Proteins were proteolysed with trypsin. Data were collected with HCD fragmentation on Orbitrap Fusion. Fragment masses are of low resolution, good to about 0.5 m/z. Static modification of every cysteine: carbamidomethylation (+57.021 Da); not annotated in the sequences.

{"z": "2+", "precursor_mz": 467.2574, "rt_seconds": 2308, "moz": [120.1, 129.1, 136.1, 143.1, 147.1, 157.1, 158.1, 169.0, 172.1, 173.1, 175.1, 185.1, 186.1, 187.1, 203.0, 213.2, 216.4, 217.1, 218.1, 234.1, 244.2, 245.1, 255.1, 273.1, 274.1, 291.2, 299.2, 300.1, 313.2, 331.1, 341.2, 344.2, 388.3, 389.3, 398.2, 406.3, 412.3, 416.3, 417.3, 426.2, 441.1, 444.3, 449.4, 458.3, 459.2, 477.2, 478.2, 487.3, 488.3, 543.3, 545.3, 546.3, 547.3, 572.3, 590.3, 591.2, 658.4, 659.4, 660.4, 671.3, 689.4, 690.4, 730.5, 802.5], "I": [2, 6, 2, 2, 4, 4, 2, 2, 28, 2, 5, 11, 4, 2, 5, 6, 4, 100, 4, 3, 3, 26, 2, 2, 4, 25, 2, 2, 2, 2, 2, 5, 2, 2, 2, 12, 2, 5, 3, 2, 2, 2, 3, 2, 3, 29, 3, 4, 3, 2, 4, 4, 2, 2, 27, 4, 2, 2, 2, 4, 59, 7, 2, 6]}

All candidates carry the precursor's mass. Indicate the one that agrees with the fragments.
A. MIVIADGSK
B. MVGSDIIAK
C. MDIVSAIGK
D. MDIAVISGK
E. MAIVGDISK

MIVIADGSK, candidate A. b and y ion matches: 10 for A, 5 for B, 7 for C, 6 for D and 4 for E.

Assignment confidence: 0.99
Explained peaks: 147.1 [y1]; 234.1 [y2]; 291.2 [y3]; 406.3 [y4]; 477.2 [y5]; 590.3 [y6]; 689.4 [y7]; 802.5 [y8]; 245.1 [b2]; 344.2 [b3]; 129.1 [y1-H2O]; 274.1 [y3-NH3]; 459.2 [y5-H2O]; 572.3 [y6-H2O]; 671.3 [y7-H2O]; 217.1 [a2]; 478.2 [y5+i]; 591.2 [y6+i]; 690.4 [y7+i]